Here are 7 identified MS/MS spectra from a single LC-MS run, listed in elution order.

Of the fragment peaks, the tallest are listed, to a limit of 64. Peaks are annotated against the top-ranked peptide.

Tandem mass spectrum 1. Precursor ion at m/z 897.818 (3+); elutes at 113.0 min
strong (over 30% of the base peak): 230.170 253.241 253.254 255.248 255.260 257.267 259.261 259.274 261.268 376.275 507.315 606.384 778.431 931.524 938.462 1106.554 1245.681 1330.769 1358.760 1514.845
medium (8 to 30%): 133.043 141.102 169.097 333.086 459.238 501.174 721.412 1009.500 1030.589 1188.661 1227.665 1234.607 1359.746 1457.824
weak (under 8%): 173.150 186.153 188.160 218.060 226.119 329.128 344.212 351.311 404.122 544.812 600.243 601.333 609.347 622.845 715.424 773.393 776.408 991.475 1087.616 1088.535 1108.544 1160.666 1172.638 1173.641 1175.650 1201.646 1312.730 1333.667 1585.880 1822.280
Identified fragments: immonium C(cam) = 133.043; int AP-CO = 141.102; int AP = 169.097; int C(+57.02)G = 218.060; int GAP = 226.119; whole tag = 230.170; int PAC(+57.02) = 329.128; int C(+57.02)GD = 333.086; b1 = 344.212; y1 = 376.275; int AC(+57.02)GD = 404.122; b2 = 459.238; int PAC(+57.02)GD = 501.174; y2 = 507.315; int PAC(+57.02)GDV = 600.243; y3 = 606.384; y4 = 721.412; y5 = 778.431; b4 = 931.524; y6 = 938.462; y7 = 1009.500; b5 = 1030.589; b6 = 1087.616; y8-H2O = 1088.535; y8 = 1106.554; a7 = 1160.666; b7 = 1188.661; b8-H2O = 1227.665; y10 = 1234.607; b8 = 1245.681; a9 = 1330.769; y11 = 1333.667; b9 = 1358.760; b10 = 1457.824; b11 = 1514.845; b12 = 1585.880
Matches:
- (+229.16)-NDK(+229.16)DVGTGLVGAPAC(+57.02)GDVMK(+229.16), confident, 99%
Chemical formula: C106[13C]12H198N27[15N]3O36S2; Calculated mass: 2690.4340 Da; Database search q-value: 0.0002

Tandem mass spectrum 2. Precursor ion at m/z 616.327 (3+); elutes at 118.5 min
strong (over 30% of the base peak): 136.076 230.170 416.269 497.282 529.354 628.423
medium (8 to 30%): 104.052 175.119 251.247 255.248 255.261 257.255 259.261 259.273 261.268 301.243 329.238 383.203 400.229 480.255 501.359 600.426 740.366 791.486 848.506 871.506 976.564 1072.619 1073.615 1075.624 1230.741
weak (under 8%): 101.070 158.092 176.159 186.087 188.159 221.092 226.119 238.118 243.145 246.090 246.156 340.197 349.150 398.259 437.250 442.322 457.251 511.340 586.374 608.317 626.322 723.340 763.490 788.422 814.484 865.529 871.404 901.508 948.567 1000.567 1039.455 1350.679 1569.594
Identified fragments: immonium Q = 101.070; immonium M = 104.052; immonium Y = 136.076; y1-NH3 = 158.092; y1 = 175.119; int GQ = 186.087; int YG = 221.092; int PGA = 226.119; whole tag = 230.170; int MN = 246.090; y2 = 246.156; a1 = 301.243; b1 = 329.238; int YGQ = 349.150; y4-NH3 = 383.203; b2-H2O = 398.259; y4 = 400.229; b2 = 416.269; y5-NH3 = 480.255; y5 = 497.282; a3 = 501.359; b3-H2O = 511.340; b3 = 529.354; a4 = 600.426; y6-H2O = 608.317; y6 = 626.322; b4 = 628.423; y7-NH3 = 723.340; y7 = 740.366; a5 = 763.490; b5 = 791.486; b6 = 848.506; y8 = 871.404; a7 = 948.567; b7 = 976.564; y10-NH3 = 1039.455; b10 = 1350.679
Matches:
- (+229.16)-VSLVYGQMNEPPGAR, confident, 99%
Chemical formula: C78[13C]4H132N21[15N]O24S; Calculated mass: 1845.9610 Da; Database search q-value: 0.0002
Probable second peptide in the scan: (+229.16)-VLSIGDGIAR/2 at m/z 615.37, with b2 = 442.322; y8 = 788.422; b6 = 814.484; b7 = 871.506; y9 = 901.508

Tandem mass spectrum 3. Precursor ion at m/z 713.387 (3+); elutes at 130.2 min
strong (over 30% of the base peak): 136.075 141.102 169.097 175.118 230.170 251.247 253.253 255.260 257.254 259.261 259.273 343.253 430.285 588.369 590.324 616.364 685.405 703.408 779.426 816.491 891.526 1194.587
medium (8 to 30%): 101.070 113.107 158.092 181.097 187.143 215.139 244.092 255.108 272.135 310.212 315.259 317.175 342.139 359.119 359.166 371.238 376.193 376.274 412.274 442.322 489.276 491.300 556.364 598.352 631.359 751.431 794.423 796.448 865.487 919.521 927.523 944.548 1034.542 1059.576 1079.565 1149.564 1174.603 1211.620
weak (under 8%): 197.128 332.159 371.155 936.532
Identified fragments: immonium Y = 136.075; whole tag = 230.170; y1 = 376.274; b2 = 442.322; y2 = 491.300; b3 = 556.364; y4-CH4SO = 631.359; b4 = 685.405; y5-CH4SO = 794.423; b6-H2O = 865.487; b7-H2O = 936.532
Matches:
- (+229.16)-VINEPTAAALAYGM(+15.99)DK(+229.16), fairly confident, 90%
Chemical formula: C89[13C]8H158N20[15N]2O29S; Calculated mass: 2137.1495 Da; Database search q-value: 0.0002

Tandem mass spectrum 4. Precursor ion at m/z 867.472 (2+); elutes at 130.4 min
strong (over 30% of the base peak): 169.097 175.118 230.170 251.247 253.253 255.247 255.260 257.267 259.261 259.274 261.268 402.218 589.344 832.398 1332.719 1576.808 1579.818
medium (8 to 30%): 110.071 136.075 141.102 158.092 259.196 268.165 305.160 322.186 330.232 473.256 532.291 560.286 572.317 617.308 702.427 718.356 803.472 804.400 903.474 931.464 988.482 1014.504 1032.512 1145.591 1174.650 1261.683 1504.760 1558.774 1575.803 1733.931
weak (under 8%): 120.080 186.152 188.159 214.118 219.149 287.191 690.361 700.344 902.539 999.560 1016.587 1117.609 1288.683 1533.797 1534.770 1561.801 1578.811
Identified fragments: immonium F = 120.080; y1-NH3 = 158.092; y1 = 175.118; whole tag = 230.170; a1 = 259.196; int PAV = 268.165; b1 = 287.191; y2-NH3 = 305.160; y2 = 322.186; b2 = 402.218; b3 = 473.256; a4 = 532.291; b4 = 560.286; y5-NH3 = 572.317; y5 = 589.344; b5 = 617.308; a6 = 690.361; b6-H2O = 700.344; y6 = 702.427; b6 = 718.356; y7 = 803.472; a7 = 804.400; b7 = 832.398; y8 = 902.539; a8 = 903.474; b8 = 931.464; y9-NH3 = 999.560; b9-H2O = 1014.504; y9 = 1016.587; b9 = 1032.512; b10 = 1145.591; y11 = 1174.650; y12 = 1261.683; y13 = 1332.719; precursor = 1733.931
Matches:
- (+229.16)-GDASGTNVTLPAVFR, confident, 99%
Chemical formula: C73[13C]4H125N20[15N]O24; Calculated mass: 1732.9311 Da; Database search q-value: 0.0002

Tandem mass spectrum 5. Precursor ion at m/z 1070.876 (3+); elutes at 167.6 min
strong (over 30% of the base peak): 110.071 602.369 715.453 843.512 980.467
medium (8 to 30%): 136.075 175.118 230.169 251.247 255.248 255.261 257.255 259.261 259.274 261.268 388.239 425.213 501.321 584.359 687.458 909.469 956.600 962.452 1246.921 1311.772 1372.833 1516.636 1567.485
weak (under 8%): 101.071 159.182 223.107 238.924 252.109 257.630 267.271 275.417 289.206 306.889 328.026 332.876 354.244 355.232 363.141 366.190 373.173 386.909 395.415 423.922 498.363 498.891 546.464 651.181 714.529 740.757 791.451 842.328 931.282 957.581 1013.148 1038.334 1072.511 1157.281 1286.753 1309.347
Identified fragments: immonium Q = 101.071; immonium H = 110.071; immonium Y = 136.075; y1 = 175.118; whole tag = 230.169; int NH = 252.109; a1 = 289.206; int IQL = 355.232; b2 = 388.239; y3 = 425.213; b3 = 501.321; b4-H2O = 584.359; b4 = 602.369; a5 = 687.458; b5 = 715.453; b6 = 843.512; b7 = 956.600; y8-H2O = 962.452; y8 = 980.467; b10 = 1311.772; y12 = 1516.636
Matches:
- (+229.16)-SALTIQLIQNHFVEEYDPTIEDSYR, fairly confident, 90%
Chemical formula: C141[13C]4H221N34[15N]O47; Calculated mass: 3209.6084 Da; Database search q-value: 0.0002

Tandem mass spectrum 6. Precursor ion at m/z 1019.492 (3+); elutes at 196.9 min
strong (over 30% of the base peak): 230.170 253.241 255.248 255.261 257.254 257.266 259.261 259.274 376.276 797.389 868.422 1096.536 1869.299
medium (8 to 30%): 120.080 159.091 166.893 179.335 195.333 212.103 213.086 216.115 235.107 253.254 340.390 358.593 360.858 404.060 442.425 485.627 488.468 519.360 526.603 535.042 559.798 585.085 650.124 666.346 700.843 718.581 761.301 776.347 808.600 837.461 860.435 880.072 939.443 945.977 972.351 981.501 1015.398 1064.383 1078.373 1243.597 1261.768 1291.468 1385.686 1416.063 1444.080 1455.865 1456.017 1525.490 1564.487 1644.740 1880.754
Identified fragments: immonium F = 120.080; whole tag = 230.170; y1 = 376.276; b3 = 666.346; b4 = 797.389; b5 = 868.422; b6 = 981.501; b7 = 1096.536; b8 = 1243.597
Matches:
- (+229.16)-LC(+57.02)YMALDFEQEMSTAASSSSLEK(+229.16), fairly confident, 90%
Chemical formula: C125[13C]8H212N28[15N]2O45S3; Calculated mass: 3055.4594 Da; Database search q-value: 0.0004

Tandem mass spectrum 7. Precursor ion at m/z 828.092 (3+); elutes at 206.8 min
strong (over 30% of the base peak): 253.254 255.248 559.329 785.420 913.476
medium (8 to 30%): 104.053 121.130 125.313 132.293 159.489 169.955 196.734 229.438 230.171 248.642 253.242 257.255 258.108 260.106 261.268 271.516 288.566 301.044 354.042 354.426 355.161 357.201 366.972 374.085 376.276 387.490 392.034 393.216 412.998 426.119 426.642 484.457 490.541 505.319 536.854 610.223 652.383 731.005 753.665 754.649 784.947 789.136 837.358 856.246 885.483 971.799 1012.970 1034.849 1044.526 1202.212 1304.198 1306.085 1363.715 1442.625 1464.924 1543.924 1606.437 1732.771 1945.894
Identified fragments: immonium M = 104.053; whole tag = 230.171; int PEQ = 355.161; y1 = 376.276; y2 = 505.319; b3 = 559.329; y3 = 652.383; b5 = 785.420; a6 = 885.483; b6 = 913.476; b7 = 1044.526
Matches:
- (+229.16)-SLEPEQMQEVLDAMFEK(+229.16), fairly confident, 90%
Chemical formula: C103[13C]8H178N22[15N]2O35S2; Calculated mass: 2481.2537 Da; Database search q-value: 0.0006

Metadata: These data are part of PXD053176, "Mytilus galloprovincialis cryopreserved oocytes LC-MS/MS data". The sample originates from Mytilus galloprovincialis. Experimental condition: material: oocytes; multiplexed conditions: seawater control, DMSO 1.5 M, ethylene glycol 1.5 M, each cryoprotectant with flash freezing or monitored slow freezing; fraction: 5. The proteins were cleaved with trypsin. Analysis was carried out on LTQ Orbitrap Elite.